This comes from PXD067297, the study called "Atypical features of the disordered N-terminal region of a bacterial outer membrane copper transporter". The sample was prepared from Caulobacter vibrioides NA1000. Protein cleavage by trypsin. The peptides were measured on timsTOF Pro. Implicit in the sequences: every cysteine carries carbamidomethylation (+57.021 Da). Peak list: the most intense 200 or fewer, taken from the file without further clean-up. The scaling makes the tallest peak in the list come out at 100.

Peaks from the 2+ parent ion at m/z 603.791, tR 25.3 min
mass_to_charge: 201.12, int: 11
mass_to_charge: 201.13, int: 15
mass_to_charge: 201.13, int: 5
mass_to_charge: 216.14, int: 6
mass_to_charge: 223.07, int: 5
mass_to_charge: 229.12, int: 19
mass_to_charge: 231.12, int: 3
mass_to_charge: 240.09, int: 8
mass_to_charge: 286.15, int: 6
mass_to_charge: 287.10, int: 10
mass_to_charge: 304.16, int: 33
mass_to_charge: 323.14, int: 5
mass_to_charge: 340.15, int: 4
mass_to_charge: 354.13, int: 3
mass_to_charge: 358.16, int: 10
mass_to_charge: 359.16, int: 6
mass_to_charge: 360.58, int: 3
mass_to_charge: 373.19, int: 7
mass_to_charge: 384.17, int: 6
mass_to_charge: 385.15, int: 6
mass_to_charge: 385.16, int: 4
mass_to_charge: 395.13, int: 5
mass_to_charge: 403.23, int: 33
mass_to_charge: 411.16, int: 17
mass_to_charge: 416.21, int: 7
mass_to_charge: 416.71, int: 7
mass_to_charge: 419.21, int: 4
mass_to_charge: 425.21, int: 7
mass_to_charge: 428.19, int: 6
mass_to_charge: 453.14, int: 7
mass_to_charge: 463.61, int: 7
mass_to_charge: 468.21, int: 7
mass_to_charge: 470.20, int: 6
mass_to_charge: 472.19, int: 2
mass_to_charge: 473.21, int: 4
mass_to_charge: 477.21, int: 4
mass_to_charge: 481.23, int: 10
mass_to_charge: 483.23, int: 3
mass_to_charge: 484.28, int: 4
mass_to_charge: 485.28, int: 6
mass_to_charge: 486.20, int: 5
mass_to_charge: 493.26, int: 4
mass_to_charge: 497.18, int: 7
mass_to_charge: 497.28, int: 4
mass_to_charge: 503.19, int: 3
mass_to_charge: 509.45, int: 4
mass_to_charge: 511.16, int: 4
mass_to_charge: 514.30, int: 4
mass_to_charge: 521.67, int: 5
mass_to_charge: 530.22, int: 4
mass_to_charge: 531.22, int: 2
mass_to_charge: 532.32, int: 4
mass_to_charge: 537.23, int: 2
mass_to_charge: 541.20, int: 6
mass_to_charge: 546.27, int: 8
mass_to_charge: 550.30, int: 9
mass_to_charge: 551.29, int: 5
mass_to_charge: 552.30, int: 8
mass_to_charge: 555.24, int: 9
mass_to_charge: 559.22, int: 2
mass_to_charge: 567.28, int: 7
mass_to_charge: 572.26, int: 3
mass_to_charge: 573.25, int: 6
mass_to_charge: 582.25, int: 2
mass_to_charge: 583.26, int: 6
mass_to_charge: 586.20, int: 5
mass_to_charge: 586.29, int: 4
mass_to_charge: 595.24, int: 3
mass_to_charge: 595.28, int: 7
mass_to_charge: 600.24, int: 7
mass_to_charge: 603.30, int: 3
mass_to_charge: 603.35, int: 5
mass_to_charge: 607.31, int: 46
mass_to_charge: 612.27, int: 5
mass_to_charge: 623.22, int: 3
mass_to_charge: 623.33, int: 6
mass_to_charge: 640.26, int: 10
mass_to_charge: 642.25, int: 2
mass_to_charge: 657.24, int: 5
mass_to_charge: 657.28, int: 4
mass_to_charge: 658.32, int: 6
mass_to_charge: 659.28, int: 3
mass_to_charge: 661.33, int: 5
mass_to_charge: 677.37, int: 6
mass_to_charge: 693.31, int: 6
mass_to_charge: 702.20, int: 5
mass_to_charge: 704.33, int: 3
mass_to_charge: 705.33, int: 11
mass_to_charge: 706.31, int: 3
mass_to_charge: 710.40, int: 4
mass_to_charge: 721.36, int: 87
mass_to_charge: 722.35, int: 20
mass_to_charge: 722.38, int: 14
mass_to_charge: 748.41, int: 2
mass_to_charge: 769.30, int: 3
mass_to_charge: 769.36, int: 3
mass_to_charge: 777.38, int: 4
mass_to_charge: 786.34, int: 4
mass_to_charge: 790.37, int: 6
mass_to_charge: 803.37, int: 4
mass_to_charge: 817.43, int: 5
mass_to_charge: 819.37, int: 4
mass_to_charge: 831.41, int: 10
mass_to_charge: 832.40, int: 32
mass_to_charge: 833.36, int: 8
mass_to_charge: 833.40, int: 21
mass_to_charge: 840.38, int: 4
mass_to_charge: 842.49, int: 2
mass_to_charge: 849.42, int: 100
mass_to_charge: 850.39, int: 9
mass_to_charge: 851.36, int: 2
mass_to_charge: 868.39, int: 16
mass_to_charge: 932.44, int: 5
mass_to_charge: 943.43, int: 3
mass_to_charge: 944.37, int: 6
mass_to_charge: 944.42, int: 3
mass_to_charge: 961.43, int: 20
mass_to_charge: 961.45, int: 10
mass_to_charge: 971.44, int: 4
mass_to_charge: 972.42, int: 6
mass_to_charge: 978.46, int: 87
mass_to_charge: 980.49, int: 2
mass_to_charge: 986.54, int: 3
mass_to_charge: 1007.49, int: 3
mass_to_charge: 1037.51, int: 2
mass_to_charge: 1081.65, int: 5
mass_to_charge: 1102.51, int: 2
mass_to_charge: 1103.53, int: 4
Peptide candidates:
1) DLEQNGFVER [99%]
Formula: C51H79N15O19 | Bond coverage: 8 of 9 | From protein: MarR-family transcriptional regulator (CCNA_01913, A0A0H3C8H9) | Taxon: Caulobacter vibrioides | Neutral mass: 1205.567 Da | Stretches of unproven order: E9-R10
Peak annotations: 201.13 a2, 229.12 b2, 286.15 y2-H2O, 304.16 y2, 340.15 b3-H2O, 358.16 b3, 403.23 y3, 416.21 y7-H2O²⁺, 416.71 y7-H2O²⁺+i, 425.21 y7²⁺, 468.21 b4-H2O, 481.23 y8-NH3²⁺, 546.27 y9²⁺, 550.30 y4, 582.25 b5-H2O, 595.28 precursor-NH3²⁺, 607.31 y5, 640.26 b6-NH3, 657.28 b6, 704.33 y6-NH3, 721.36 y6, 786.34 b7-H2O, 831.41 y7-H2O, 832.40 y7-NH3, 833.40 y7-NH3+i, 849.42 y7, 961.43 y8-NH3, 978.46 y8